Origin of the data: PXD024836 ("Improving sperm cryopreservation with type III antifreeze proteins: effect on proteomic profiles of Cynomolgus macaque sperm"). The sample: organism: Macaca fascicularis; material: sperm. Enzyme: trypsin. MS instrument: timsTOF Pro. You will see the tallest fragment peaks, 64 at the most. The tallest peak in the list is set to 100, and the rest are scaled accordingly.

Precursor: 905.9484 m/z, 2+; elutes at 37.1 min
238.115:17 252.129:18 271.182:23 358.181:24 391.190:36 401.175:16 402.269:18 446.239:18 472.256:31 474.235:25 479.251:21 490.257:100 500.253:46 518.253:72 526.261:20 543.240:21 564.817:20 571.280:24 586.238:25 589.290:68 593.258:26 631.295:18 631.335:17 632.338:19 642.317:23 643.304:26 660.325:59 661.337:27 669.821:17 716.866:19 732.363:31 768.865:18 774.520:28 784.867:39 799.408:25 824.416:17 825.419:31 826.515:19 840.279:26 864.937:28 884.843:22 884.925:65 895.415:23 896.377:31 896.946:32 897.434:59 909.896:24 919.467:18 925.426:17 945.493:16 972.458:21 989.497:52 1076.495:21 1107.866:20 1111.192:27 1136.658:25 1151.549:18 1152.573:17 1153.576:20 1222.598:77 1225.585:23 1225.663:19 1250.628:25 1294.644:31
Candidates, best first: unassigned
Observed mass: 1809.882 Da